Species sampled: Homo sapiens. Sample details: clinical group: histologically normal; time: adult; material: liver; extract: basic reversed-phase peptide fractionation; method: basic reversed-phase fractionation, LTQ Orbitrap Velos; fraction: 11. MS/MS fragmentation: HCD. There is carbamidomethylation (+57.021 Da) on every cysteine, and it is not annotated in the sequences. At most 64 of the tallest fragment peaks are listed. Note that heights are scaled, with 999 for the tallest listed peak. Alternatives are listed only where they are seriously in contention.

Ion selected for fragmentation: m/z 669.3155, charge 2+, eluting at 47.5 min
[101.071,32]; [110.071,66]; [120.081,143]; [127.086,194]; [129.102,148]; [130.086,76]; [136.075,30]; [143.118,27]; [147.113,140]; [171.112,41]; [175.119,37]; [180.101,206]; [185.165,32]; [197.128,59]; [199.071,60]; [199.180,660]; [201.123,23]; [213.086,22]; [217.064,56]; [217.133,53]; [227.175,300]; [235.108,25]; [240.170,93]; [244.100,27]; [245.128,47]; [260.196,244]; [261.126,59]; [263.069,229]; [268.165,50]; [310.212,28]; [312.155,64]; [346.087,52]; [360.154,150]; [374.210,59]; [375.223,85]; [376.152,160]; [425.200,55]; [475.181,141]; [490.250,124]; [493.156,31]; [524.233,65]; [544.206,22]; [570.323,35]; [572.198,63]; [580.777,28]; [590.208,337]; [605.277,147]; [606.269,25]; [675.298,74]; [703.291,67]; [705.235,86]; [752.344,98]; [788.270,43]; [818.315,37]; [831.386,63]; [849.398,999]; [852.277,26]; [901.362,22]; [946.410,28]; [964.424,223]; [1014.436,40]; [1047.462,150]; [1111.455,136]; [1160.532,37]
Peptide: ILM[Oxidation]DPFDDDLK, 99%
Molecular formula: C59H92N12O21S
Calculated monoisotopic mass: 1336.6221 Da
Mass error: -4.2 ppm
Intensity explained: 76%
Backbone bonds with an ion: 9 of 10
Protein: Long-chain-fatty-acid--CoA ligase 5 (ACSL5, Q9ULC5)
Position in protein: 210-220
Precursor neutral mass: 1336.616 Da
Annotated peaks:
[101.071,32] ?; [110.071,66] ?; [120.081,143] immonium F; [127.086,194] ?; [129.102,148] y1-H2O; [130.086,76] y1-NH3; [136.075,30] ?; [143.118,27] ?; [147.113,140] y1; [171.112,41] ?; [175.119,37] ?; [180.101,206] ?; [185.165,32] ?; [197.128,59] ?; [199.071,60] ?; [199.180,660] a2; [201.123,23] ?; [213.086,22] int DP; [217.064,56] ?; [217.133,53] int PF-CO; [227.175,300] b2; [235.108,25] ?; [240.170,93] ?; [244.100,27] ?; [245.128,47] int PF; [260.196,244] y2; [261.126,59] int LM[Oxidation]; [263.069,229] int M[Oxidation]D; [268.165,50] ?; [310.212,28] b3-CH4SO; [312.155,64] ?; [346.087,52] int DDD; [360.154,150] int DPF; [374.210,59] b3; [375.223,85] y3; [376.152,160] int LM[Oxidation]D; [425.200,55] y7++; [475.181,141] int DPFD; [490.250,124] y4; [493.156,31] int FDDD; [524.233,65] ?; [544.206,22] ?; [570.323,35] ?; [572.198,63] ?; [580.777,28] ?; [590.208,337] int PFDDD; [605.277,147] y5; [606.269,25] ?; [675.298,74] ?; [703.291,67] int PFDDDL; [705.235,86] ?; [752.344,98] y6; [788.270,43] ?; [818.315,37] ?; [831.386,63] y7-H2O; [849.398,999] y7; [852.277,26] ?; [901.362,22] ?; [946.410,28] y8-H2O; [964.424,223] y8; [1014.436,40] b9-CH4SO; [1047.462,150] y9-CH4SO; [1111.455,136] y9; [1160.532,37] ?